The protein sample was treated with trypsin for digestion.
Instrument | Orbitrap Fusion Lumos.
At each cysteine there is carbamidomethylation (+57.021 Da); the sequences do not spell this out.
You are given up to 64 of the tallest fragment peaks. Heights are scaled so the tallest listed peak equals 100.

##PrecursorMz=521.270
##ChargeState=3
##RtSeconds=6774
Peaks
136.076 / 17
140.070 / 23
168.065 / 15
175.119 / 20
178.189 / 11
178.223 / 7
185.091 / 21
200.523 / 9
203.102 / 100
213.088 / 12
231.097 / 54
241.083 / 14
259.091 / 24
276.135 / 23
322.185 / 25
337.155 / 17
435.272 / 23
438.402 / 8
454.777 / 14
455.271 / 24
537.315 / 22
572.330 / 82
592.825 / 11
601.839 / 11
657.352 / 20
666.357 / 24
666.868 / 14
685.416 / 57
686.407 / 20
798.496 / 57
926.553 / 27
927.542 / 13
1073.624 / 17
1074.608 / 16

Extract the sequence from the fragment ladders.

Precursor neutral mass is 1560.788 Da (m/z 521.270, charge state 3+).

y series from the C-terminal end, starting value H2O + H+ (19.018):
y1 175.119: +156.101 = R
y2 322.185: +147.066 = F
y3 435.272: +113.087 = L/I
y4 572.330: +137.058 = H
y5 685.416: +113.086 = L/I
y6 798.496: +113.080 = L/I
y7 926.553: +128.057 = Q
y8 1073.624: +147.071 = F
Whole peptide (MH+) minus the last y ion: 488.17 = a gap (residues unknown)

So far the sequence reads {488.17}FQLLHLFR, with masses in place of the unread parts. I and L are not distinguished.

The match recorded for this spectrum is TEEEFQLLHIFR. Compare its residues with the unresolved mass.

The gap of 488.17 is TEEE, calculated 488.175.
Its calculated mass is 1560.794 Da, and the precursor gives 1560.788.

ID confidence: confident, 99%
Fragment ions:
175.119 y1
322.185 y2
435.272 y3
572.330 y4
685.416 y5
798.496 y6
926.553 y7
1073.624 y8
537.315 y8++
601.839 y9++
666.357 y10++
231.097 b2
455.271 y7-NH3++
592.825 y9-H2O++
657.352 y10-H2O++
213.088 b2-H2O
203.102 a2
241.083 int EE-H2O
259.091 int EE
276.135 int FQ